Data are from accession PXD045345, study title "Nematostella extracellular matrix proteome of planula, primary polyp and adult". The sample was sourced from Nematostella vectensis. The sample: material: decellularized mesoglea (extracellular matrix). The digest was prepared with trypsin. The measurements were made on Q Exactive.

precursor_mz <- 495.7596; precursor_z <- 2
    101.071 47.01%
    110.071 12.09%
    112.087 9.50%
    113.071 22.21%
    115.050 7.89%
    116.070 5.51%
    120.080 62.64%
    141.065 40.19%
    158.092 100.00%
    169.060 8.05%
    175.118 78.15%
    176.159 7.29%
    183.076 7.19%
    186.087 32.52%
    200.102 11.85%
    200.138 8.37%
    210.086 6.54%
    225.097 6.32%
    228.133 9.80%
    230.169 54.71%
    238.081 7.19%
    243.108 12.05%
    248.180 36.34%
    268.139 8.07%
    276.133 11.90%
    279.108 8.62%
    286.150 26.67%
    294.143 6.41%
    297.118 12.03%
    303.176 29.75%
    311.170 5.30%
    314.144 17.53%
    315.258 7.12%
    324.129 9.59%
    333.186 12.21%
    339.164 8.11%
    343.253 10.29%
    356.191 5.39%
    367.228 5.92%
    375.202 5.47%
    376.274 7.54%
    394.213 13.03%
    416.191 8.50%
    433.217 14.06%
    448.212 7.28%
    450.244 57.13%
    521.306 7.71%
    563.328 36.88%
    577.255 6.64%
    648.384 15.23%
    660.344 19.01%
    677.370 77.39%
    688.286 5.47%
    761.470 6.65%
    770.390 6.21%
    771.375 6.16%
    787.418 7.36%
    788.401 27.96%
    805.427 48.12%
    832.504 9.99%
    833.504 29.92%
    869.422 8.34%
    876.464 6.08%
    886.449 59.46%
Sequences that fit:
1. NAQNLFQR - secure
Chemical formula: C42H67N15O13
Explained intensity: 61%
Bond coverage: 7 of 7
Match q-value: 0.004
Annotation:
y1 +R: 175.118
y2 +Q: 303.176
y3 +F: 450.244
y4 +L: 563.328
y5 +N: 677.370
y6 +Q: 805.427
y7 +A: 876.464
b2 +NA: 186.087
b3 +Q: 314.144
y3-NH3: 433.217
y5-NH3: 660.344
y6-NH3: 788.401
b2-NH3: 169.060
b3-NH3: 297.118
a2: 158.092
a3: 286.150
int(AQ): 200.102
int(NL-CO): 200.138
int(NL): 228.133
int(QN): 243.108
int(FQ): 276.133
int(QNL): 356.191
int(NLF): 375.202
imm Q: 101.071
imm R-NH3: 112.087
imm F: 120.080